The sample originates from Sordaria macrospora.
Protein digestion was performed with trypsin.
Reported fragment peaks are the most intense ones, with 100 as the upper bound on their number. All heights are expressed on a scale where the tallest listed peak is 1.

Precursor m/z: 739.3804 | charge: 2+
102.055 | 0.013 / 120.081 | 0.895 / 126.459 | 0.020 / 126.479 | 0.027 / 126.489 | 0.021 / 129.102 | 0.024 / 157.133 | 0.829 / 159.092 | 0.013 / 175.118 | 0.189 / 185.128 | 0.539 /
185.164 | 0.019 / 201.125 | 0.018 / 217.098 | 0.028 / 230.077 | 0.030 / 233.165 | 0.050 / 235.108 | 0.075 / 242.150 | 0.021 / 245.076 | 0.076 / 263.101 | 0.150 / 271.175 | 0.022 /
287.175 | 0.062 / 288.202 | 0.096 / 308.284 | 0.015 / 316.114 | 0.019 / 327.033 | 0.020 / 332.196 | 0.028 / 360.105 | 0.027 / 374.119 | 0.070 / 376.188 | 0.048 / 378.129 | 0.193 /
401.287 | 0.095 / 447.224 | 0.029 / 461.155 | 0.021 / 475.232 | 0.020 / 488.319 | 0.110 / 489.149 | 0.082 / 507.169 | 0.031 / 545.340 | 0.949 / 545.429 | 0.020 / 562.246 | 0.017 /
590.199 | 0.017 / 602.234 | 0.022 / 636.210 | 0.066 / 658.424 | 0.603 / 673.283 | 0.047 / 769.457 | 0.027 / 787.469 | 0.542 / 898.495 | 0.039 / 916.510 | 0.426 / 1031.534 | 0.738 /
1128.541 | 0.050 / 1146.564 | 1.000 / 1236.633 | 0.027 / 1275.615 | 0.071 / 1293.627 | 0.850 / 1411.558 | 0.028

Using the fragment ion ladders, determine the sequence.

The precursor, m/z 739.3804 with charge state 2+, has neutral mass 1476.746 Da.

y series, C-terminal end first, starting from the mass of water plus a proton (19.018):
y1 175.118: +156.100 = R
y2 288.202: +113.084 = L/I
y3 401.287: +113.085 = L/I
y4 488.319: +87.032 = S
y5 545.340: +57.021 = G
y6 658.424: +113.084 = L/I
y7 787.469: +129.045 = E
y8 916.510: +129.041 = E
y9 1031.534: +115.024 = D
y10 1146.564: +115.030 = D
y11 1293.627: +147.063 = F
End of the y ladder to MH+: 184.13 = perhaps A + L/I (order unknown)

b-ion series, N-terminus onward, starting at 1.007 (a proton):
b2 185.128: +184.121 = perhaps A + L/I (order unknown)
b3 332.196: +147.068 = F
b4 447.224: +115.028 = D
b5 562.246: +115.022 = D

Sequence with mass gaps: [184.121 Da]FDDEELGSLLR. Read L as L or I.

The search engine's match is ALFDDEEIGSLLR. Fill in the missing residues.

AL weighs 184.121, for the gap of 184.121.
Its calculated mass is 1476.746 Da, and the precursor gives 1476.746.

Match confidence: 99%
Peak identities: {"Imm-E": 102.055, "Imm-F": 120.081, "a2": 157.133, "y1": 175.118, "b2": 185.128, "internal FD-CO": 235.108, "internal DE": 245.076, "internal FD": 263.101, "y2-NH3": 271.175, "y2": 288.202, "b3": 332.196, "internal DDE": 360.105, "internal DEE": 374.119, "internal LFD": 376.188, "internal FDD": 378.129, "y3": 401.287, "b4": 447.224, "y4": 488.319, "internal DDEE": 489.149, "internal FDDE": 507.169, "y5": 545.340, "b5": 562.246, "y6": 658.424, "b6-H2O": 673.283, "y7-H2O": 769.457, "y7": 787.469, "y8-H2O": 898.495, "y8": 916.510, "y9": 1031.534, "y10": 1146.564, "y11-H2O": 1275.615, "y11": 1293.627}